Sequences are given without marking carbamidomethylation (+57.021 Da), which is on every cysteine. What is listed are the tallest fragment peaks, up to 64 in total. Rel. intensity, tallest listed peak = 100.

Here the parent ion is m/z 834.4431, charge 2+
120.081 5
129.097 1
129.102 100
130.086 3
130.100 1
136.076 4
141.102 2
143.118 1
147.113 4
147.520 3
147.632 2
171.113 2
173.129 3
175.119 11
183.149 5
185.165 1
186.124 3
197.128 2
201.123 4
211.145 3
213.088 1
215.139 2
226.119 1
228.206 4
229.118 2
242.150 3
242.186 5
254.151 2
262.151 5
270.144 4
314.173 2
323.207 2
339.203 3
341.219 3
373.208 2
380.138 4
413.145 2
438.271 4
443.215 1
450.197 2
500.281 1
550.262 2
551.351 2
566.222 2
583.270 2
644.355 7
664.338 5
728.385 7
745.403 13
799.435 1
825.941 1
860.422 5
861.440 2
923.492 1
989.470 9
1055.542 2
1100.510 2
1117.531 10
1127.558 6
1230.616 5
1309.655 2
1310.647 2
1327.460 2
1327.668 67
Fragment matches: 175.119 is y1 | 644.355 is y5 | 745.403 is y6 | 860.422 is y7 | 989.470 is y8 | 1117.531 is y9 | 1230.616 is y10 | 1327.668 is y11 | 664.338 is y11^2 | 728.385 is y12^2 | 341.219 is b3 | 438.271 is b4 | 551.351 is b5 | 1100.510 is y9-NH3 | 550.262 is y9-H2O^2 | 1309.655 is y11-H2O | 1310.647 is y11-NH3 | 323.207 is b3-H2O | 183.149 is internal PL-CO | 211.145 is internal PL | 226.119 is internal PQ | 242.150 is internal LQ | 242.186 is internal LK | 339.203 is internal PLQ | 583.270 is internal PLQED
Assignment: (ac)-GLKPLQEDTPQLMR (confidence 0.85)
PTMs: acetylation on the N-terminus
Error: +0.2 ppm
Backbone bonds with an ion: 9 of 13
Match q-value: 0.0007
Source protein: Ras association domain-containing protein 2 (RASSF2, P50749)
Residues: 129-142
Taxon: Homo sapiens

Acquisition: Taxonomy: Homo sapiens. Conditions of this sample: strain: MOLM-14; material: cells; genotype: NRAS G12C; extract: multiplexed kinase inhibitor bead enrichment. The digest was prepared with trypsin. Instrument: Q Exactive HF, HCD.